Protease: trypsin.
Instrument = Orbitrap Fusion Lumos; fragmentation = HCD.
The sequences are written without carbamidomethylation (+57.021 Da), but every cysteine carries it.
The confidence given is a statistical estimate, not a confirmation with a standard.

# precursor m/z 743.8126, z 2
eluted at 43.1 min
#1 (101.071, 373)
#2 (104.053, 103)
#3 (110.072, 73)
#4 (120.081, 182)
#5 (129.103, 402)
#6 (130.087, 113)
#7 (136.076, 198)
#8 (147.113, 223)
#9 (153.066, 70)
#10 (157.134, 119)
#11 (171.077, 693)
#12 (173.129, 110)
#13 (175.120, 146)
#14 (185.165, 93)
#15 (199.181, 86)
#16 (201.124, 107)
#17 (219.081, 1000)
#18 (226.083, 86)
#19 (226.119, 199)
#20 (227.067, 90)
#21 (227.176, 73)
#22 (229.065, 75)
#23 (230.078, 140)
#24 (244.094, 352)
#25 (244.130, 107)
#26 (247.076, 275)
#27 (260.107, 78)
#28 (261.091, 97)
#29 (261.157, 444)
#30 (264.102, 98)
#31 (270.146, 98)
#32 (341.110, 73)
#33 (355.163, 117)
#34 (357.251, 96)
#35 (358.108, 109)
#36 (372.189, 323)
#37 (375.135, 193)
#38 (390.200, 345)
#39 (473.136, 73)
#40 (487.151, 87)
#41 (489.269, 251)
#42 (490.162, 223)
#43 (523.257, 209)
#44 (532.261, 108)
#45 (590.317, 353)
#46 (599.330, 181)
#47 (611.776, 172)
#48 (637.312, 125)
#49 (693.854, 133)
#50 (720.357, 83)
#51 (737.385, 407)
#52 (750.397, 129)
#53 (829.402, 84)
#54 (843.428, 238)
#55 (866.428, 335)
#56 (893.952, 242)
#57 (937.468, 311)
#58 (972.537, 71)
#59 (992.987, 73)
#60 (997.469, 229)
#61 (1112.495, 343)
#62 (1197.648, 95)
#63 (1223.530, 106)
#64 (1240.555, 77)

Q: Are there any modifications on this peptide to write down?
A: None.

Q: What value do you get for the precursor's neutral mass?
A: It comes to 1485.611 Da, via (m/z − 1.00728) × 2.

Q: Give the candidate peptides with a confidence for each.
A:
1) DMQDMEFTVENK - 0.99

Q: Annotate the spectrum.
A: 101.071 (immonium Q); 104.053 (immonium M); 120.081 (immonium F); 129.103 (y1-H2O); 130.087 (y1-NH3); 147.113 (y1); 173.129 (int(TV-CO)); 201.124 (int(TV)); 219.081 (a2); 229.065 (b2-H2O); 244.094 (int(QD)); 244.130 (y2-NH3); 247.076 (b2); 260.107 (int(MQ)); 261.091 (int(ME)); 261.157 (y2); 358.108 (b3-NH3); 372.189 (y3-H2O); 375.135 (b3); 390.200 (y3); 473.136 (b4-NH3); 489.269 (y4); 490.162 (b4); 590.317 (y5); 611.776 (y10-H2O++); 720.357 (y6-NH3); 737.385 (y6); 866.428 (y7); 997.469 (y8); 1112.495 (y9); 1223.530 (y10-NH3); 1240.555 (y10)

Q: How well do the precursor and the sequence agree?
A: Theoretical m/z = 743.8131, thus error = -0.6 ppm.

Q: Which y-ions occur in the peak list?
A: y1, y2, y3, y4, y5, y6, y7, y8, y9 and y10.

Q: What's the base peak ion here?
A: The peak at m/z 219.081 comes from a2, that is, the first 2 residues (DM), charge 1+, minus CO.